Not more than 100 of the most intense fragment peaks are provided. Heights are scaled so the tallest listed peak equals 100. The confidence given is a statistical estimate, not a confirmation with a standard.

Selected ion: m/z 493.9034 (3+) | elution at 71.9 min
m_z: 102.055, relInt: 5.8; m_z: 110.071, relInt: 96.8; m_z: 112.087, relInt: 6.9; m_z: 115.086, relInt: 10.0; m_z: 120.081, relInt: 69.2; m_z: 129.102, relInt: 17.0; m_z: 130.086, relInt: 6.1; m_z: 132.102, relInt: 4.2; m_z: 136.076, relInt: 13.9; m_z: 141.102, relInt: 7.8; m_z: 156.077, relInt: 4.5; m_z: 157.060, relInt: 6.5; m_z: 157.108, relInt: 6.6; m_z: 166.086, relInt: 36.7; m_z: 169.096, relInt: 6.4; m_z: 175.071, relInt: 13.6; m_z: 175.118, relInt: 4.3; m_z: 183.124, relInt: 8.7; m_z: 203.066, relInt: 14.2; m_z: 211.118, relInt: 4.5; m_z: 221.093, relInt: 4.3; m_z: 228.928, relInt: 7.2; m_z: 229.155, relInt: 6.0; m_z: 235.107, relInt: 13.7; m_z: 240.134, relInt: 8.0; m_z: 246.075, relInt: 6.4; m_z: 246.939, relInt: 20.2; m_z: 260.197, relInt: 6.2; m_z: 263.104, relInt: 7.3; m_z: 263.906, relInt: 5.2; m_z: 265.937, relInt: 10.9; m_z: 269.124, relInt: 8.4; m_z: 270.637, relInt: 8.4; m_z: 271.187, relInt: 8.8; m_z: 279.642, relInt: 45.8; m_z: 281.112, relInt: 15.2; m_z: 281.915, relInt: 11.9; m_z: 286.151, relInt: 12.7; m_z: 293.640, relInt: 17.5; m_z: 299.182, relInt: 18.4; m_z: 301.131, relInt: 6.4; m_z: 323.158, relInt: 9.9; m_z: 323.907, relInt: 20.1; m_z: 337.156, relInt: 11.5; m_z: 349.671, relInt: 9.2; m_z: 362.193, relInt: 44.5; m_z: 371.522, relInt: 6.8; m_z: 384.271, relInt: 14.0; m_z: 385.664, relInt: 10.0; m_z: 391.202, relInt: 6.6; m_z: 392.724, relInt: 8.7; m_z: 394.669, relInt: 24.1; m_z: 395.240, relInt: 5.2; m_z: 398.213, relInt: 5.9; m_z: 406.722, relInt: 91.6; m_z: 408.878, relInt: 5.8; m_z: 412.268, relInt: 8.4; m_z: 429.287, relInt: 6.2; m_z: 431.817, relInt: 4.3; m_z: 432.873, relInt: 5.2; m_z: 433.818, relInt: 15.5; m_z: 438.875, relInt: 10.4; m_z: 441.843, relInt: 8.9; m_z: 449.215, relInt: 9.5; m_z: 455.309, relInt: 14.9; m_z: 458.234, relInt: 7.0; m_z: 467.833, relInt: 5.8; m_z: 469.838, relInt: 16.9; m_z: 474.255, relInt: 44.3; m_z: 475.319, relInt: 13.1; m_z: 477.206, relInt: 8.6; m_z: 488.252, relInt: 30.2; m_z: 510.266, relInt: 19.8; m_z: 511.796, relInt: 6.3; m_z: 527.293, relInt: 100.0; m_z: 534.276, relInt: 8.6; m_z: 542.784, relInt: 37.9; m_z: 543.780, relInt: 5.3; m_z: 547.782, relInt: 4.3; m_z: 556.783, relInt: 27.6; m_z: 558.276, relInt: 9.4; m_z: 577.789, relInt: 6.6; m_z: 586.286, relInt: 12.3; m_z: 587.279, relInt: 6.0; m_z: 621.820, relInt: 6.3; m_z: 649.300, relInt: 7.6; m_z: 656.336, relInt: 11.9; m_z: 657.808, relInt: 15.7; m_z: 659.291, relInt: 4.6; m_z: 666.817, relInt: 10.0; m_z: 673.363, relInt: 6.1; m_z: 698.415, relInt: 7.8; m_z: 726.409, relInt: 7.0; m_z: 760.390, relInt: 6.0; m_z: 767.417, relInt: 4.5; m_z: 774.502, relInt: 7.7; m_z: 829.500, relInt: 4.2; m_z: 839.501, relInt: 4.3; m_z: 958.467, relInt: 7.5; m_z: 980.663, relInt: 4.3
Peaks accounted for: 166.09: y1 +F | 281.11: y2 +D | 477.21: y7 2+ | 299.18: b3 +RAA | 412.27: b4 +L | 527.29: b5 +D | 656.34: b6 +E | 406.72: b7 2+ +R | 488.25: b8 2+ +Y | 556.78: b9 2+ +H | 657.81: b11 2+ +SD | 263.10: y2-H2O | 211.12: b2-NH3 | 395.24: b4-NH3 | 510.27: b5-NH3 | 958.47: b8-NH3 | 547.78: b9-H2O 2+ | 649.30: b11-NH3 2+ | 271.19: a3 | 384.27: a4 | 175.07: internal SD-CO | 203.07: internal SD | 286.15: internal ER | 301.13: internal YH | 449.22: internal ERY | 102.06: Imm-E | 110.07: Imm-H | 112.09: Imm-R-NH3 | 120.08: Imm-F | 136.08: Imm-Y
Best candidate: RAALDERYHSDF, probability 99%
Mods: none
Formula: C64H94N20O21
Monoisotopic mass: 1478.6902 Da
Precursor mass error: -1.3 ppm
Share of listed intensity explained: 48%
Cleavages seen: 9 of 11
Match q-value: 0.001
Protein match: Scaffold attachment factor B1 (SAFB, Q15424)
Position in protein: 729-740
Species: Homo sapiens
Neutral mass: 1478.688 Da
Residues whose order the peaks leave open: R1-A3

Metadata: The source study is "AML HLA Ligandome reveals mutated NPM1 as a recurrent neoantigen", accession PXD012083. The sample was prepared from Homo sapiens. Sample details: material: peripheral blood mononuclear cells; clinical group: acute myeloid leukemia; extract: HLA-bound peptides (immunoprecipitation). Take into account that no protease digestion was applied to these peptides. The peptide ions were fragmented by HCD.